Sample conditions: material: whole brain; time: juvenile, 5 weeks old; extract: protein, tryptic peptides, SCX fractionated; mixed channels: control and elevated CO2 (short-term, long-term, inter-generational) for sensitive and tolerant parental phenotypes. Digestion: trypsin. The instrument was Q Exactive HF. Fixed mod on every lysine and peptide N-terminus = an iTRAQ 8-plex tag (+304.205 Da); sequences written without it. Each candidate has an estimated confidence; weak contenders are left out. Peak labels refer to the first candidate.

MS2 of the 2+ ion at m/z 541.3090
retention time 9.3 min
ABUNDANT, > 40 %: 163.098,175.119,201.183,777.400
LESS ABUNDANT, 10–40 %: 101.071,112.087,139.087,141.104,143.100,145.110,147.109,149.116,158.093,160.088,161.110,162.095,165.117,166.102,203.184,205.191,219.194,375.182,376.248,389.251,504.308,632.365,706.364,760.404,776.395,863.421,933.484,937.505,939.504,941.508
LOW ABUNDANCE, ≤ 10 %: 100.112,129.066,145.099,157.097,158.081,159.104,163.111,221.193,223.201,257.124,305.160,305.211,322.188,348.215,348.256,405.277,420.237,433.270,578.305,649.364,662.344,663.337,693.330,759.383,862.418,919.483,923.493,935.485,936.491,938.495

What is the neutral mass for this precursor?
1080.603 Da; that is (m/z − 1.00728) times 2.

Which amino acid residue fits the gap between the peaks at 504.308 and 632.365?
The separation is 128.057, consistent with glutamine (Q) at residue mass 128.059.

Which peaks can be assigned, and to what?
175.119 y(1)+, 322.188 y(2)+, 578.305 y(4)+, 706.364 y(6)+, 376.248 b(1)+, 433.270 b(2)+, 504.308 b(3)+, 632.365 b(4)+, 158.093 y(1)-NH3+, 305.160 y(2)-NH3+, 348.256 a(1)+, 405.277 a(2)+, 257.124 int GAQ, 101.071 immonium Q, 112.087 immonium R-NH3, 305.211 cleaved tag

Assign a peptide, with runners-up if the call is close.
{"AGAQQFR": "highly likely, 90%"}

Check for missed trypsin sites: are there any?
Missed cleavages: none.